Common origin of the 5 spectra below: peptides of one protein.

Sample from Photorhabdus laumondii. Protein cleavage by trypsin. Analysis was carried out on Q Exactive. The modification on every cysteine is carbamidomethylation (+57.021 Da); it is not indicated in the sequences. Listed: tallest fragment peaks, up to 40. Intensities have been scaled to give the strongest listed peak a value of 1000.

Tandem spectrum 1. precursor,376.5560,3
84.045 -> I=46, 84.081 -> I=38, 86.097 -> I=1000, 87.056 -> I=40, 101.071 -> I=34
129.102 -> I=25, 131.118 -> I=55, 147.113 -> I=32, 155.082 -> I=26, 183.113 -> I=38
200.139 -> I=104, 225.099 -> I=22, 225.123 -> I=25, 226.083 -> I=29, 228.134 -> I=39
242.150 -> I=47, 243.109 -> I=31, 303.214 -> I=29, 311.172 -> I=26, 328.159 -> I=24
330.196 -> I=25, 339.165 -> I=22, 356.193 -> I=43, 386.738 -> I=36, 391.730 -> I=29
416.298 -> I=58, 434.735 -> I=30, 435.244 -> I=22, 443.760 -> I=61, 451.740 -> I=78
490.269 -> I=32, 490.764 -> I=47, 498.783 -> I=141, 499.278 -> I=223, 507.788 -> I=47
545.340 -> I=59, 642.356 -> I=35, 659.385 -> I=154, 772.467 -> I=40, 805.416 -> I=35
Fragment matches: [(147.113, "y1 +K"), (303.214, "y2 +R"), (416.298, "y3 +L"), (545.340, "y4 +E"), (659.385, "y5 +N"), (330.196, "y5²⁺"), (772.467, "y6 +I"), (386.738, "y6²⁺"), (443.760, "y7²⁺ +N"), (507.788, "y8²⁺ +Q"), (242.150, "b2 +IQ"), (356.193, "b3 +N"), (129.102, "y1-H2O"), (200.139, "y3-NH3²⁺"), (642.356, "y5-NH3"), (435.244, "y7-NH3²⁺"), (498.783, "y8-H2O²⁺"), (499.278, "y8-NH3²⁺"), (225.123, "b2-NH3"), (339.165, "b3-NH3"), (228.134, "int. NI"), (243.109, "int. QN"), (84.045, "imm E-H2O"), (84.081, "imm K-NH3"), (86.097, "imm L/I"), (87.056, "imm N"), (101.071, "imm Q")]
First choice: IQNINELRK - 99%

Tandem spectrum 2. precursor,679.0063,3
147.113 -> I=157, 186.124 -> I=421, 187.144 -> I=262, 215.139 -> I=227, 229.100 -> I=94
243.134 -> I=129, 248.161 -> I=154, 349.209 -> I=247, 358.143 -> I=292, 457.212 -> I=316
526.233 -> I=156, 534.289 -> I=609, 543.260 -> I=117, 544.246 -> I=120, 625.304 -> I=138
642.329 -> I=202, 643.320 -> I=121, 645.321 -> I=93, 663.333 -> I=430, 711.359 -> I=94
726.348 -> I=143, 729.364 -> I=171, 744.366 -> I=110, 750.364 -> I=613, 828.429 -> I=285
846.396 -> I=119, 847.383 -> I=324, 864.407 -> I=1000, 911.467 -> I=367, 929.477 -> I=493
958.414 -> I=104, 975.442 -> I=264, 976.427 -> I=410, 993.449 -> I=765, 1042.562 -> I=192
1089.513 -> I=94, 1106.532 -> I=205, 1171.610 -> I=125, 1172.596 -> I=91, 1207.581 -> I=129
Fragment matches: [(147.113, "y1 +K"), (248.161, "y2 +T"), (349.209, "y3 +T"), (534.289, "y5 +GQ"), (663.333, "y6 +E"), (750.364, "y7 +S"), (864.407, "y8 +N"), (993.449, "y9 +E"), (1106.532, "y10 +L"), (1207.581, "y11 +T"), (186.124, "b2 +GK"), (543.260, "b5 +PME"), (642.329, "b6 +V"), (729.364, "b7 +S"), (828.429, "b8 +V"), (929.477, "b9 +T"), (1042.562, "b10 +L"), (1171.610, "b11 +E"), (645.321, "y6-H2O"), (846.396, "y8-H2O"), (847.383, "y8-NH3"), (975.442, "y9-H2O"), (976.427, "y9-NH3"), (1089.513, "y10-NH3"), (526.233, "b5-NH3"), (625.304, "b6-NH3"), (911.467, "b9-H2O"), (187.144, "int. TL-CO"), (215.139, "int. TL"), (229.100, "int. PM"), (243.134, "int. LE"), (358.143, "int. PME"), (457.212, "int. PMEV"), (544.246, "int. PMEVS"), (643.320, "int. PMEVSV"), (1172.596, "b11 isotope")]
First choice: GKPMEVSVTLENSEGQTTK - 99%

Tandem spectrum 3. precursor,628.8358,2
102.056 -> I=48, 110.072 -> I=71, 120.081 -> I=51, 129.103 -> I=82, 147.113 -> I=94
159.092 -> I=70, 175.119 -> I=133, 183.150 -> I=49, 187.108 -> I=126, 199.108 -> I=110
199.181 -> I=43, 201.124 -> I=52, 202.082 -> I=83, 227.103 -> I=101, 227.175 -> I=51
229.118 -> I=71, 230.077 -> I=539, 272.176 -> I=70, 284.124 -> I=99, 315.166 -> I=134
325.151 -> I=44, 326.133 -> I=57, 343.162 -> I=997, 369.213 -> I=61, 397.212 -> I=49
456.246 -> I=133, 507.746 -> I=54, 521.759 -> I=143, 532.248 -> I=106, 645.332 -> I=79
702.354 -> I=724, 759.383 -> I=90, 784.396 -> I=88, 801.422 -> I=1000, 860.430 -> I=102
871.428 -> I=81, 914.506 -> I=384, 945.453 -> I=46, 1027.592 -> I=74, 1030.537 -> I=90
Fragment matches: [(175.119, "y1 +R"), (532.248, "y4 +NNE"), (645.332, "y5 +I"), (702.354, "y6 +G"), (801.422, "y7 +V"), (914.506, "y8 +I"), (1027.592, "y9 +L"), (230.077, "b2 +ND"), (343.162, "b3 +L"), (456.246, "b4 +I"), (784.396, "y7-NH3"), (325.151, "b3-H2O"), (326.133, "b3-NH3"), (202.082, "a2"), (315.166, "a3"), (199.181, "int. LI-CO"), (201.124, "int. DL-CO"), (227.175, "int. LI"), (229.118, "int. DL"), (102.056, "imm E")]
First choice: NDLIVGINNER - 99%

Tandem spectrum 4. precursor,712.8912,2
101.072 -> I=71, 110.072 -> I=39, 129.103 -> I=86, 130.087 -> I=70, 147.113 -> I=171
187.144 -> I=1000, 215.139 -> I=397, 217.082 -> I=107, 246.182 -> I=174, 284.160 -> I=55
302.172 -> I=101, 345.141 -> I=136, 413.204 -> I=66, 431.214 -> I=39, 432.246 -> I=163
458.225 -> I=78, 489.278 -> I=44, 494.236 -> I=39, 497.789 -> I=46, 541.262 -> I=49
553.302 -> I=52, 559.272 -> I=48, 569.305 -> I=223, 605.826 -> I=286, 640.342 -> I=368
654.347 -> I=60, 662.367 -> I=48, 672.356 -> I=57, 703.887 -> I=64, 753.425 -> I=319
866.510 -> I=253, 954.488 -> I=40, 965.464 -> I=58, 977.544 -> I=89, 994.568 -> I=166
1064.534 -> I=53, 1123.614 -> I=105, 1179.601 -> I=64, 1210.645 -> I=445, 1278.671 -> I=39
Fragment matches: [(147.113, "y1 +K"), (246.182, "y2 +V"), (432.246, "y4 +GE"), (569.305, "y5 +H"), (640.342, "y6 +A"), (753.425, "y7 +I"), (866.510, "y8 +L"), (994.568, "y9 +Q"), (497.789, "y9²⁺"), (1123.614, "y10 +E"), (1210.645, "y11 +S"), (605.826, "y11²⁺"), (662.367, "y12²⁺ +L"), (215.139, "b2 +TL"), (302.172, "b3 +S"), (431.214, "b4 +E"), (559.272, "b5 +Q"), (672.356, "b6 +L"), (1179.601, "b11"), (1278.671, "b12 +V"), (129.103, "y1-H2O"), (130.087, "y1-NH3"), (977.544, "y9-NH3"), (489.278, "y9-NH3²⁺"), (553.302, "y10-H2O²⁺"), (284.160, "b3-H2O"), (413.204, "b4-H2O"), (541.262, "b5-H2O"), (654.347, "b6-H2O"), (187.144, "a2"), (703.887, "p-H2O²⁺"), (217.082, "int. SE"), (345.141, "int. SEQ"), (458.225, "int. LSEQ"), (101.072, "imm Q"), (110.072, "imm H")]
First choice: TLSEQLIAHGEVK - 99%

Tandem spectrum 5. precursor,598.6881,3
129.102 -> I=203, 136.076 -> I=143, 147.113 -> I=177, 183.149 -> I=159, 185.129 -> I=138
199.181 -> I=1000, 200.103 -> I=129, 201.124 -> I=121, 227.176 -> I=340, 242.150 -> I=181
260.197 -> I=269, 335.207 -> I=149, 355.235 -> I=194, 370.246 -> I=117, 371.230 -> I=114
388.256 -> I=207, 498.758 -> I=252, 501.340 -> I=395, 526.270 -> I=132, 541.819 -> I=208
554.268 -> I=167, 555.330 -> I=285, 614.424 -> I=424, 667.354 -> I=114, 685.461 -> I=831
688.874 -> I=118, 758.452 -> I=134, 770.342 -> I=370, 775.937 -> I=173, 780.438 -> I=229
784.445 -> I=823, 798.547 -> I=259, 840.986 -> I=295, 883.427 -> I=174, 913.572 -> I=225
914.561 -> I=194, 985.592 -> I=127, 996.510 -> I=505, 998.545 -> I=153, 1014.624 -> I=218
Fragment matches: [(147.113, "y1 +K"), (260.197, "y2 +L"), (388.256, "y3 +Q"), (501.340, "y4 +L"), (614.424, "y5 +L"), (685.461, "y6 +A"), (798.547, "y7 +I"), (913.572, "y8 +D"), (1014.624, "y9 +T"), (784.445, "y14²⁺"), (840.986, "y15²⁺ +L"), (227.176, "b2 +LL"), (555.330, "b5 +GRD"), (780.438, "b7 +PQ"), (996.510, "b9 +TD"), (498.758, "b9²⁺"), (129.102, "y1-H2O"), (370.246, "y3-H2O"), (371.230, "y3-NH3"), (775.937, "y14-NH3²⁺"), (199.181, "a2"), (185.129, "int. IA"), (242.150, "int. LQ"), (355.235, "int. LLQ"), (914.561, "y8 isotope")]
First choice: LLGRDPQTDIALLQLK - 99%

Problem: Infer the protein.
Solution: peptidase Do (GPY51_09035, A0A6L9JHY0).

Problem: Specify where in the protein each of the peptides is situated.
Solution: LLGRDPQTDIALLQLK (134-149), TLSEQLIAHGEVK (256-268), GKPMEVSVTLENSEGQTTK (352-370), NDLIVGINNER (413-423), IQNINELRK (424-432).

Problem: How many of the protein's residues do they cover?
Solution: Sequence coverage is 15% (68 of 458 residues).